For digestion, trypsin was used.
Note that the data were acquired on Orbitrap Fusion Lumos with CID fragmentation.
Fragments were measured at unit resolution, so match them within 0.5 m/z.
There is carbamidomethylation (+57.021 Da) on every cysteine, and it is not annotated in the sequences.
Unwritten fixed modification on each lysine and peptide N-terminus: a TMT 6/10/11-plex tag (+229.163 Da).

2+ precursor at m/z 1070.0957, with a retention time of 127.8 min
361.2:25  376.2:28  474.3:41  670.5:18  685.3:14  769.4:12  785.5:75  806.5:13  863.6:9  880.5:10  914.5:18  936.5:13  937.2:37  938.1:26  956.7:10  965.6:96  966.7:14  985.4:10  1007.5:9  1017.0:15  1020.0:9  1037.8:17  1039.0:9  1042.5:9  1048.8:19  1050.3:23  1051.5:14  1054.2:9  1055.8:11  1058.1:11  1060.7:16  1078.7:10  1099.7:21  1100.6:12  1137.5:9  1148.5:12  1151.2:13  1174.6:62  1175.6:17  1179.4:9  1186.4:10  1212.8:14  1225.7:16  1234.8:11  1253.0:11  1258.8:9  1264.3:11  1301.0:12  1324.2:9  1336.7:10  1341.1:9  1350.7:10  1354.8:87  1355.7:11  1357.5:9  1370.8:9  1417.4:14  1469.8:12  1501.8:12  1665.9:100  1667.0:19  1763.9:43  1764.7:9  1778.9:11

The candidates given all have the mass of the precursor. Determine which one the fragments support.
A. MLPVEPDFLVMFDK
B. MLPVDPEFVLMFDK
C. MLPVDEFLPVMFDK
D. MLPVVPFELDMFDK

It's C: MLPVDEFLPVMFDK.

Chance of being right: 0.99
Annotation: 361.2 -> b1 | 376.2 -> y1 | 474.3 -> b2 | 670.5 -> b4 | 769.4 -> y4 | 785.5 -> b5 | 914.5 -> b6 | 965.6 -> y6 | 966.7 -> y6 13C | 1078.7 -> y7 | 1174.6 -> b8 | 1175.6 -> b8 13C | 1225.7 -> y8 | 1336.7 -> y9-H2O | 1354.8 -> y9 | 1355.7 -> y9 13C | 1370.8 -> b10 | 1469.8 -> y10 | 1501.8 -> b11 | 1665.9 -> y12 | 1667.0 -> y12 13C | 1763.9 -> b13 | 1764.7 -> b13 13C | 1778.9 -> y13